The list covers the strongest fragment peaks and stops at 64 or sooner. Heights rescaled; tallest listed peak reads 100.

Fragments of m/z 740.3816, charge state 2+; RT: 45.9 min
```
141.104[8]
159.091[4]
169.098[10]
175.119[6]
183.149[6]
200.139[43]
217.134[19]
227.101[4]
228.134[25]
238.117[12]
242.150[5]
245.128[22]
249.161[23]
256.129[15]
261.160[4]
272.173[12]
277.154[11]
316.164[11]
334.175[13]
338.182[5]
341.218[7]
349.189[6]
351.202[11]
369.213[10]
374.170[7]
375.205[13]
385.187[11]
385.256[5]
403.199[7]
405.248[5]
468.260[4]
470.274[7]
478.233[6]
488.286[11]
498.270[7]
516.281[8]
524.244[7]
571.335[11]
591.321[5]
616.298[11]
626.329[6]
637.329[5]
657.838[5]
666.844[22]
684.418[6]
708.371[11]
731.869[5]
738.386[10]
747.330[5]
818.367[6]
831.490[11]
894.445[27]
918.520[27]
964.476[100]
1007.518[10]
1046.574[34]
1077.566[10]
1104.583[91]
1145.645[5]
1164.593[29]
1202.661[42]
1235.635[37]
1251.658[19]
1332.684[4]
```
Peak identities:
349.19: y3
478.23: y4
591.32: y5
738.39: y6
964.48: y8
1077.57: y9
1164.59: y10
1235.64: y11
1332.68: y12
666.84: y12++
245.13: b2
316.16: b3
403.20: b4
516.28: b5
200.14: y2-H2O
657.84: y12-H2O++
385.19: b4-H2O
498.27: b5-H2O
217.13: a2
375.21: a4
488.29: a5
731.87: precursor-NH3++
238.12: internal PAS-H2O
256.13: internal PAS
369.21: internal PASL
374.17: internal PEF
616.30: internal PEFLE
Plausible peptides:
1. FPASLPEFLEMAK, probability 99%
Formula: C70H106N14O19S
Precursor mass error: +0.5 ppm
Explained intensity: 47%
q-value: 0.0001
Observed mass: 1478.749 Da
Residues whose order the peaks leave open: P6-E7, M11-K13

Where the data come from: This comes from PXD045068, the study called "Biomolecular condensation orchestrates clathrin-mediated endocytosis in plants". The biological material was derived from Arabidopsis thaliana. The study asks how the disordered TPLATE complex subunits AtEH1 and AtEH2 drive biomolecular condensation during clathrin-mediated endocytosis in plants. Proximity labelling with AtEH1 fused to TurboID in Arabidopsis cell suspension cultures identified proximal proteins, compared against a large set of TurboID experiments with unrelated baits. The sample: strain: PSB-D; material: cell suspension culture. Digested with trypsin. What were the spectra measured on? Q Exactive.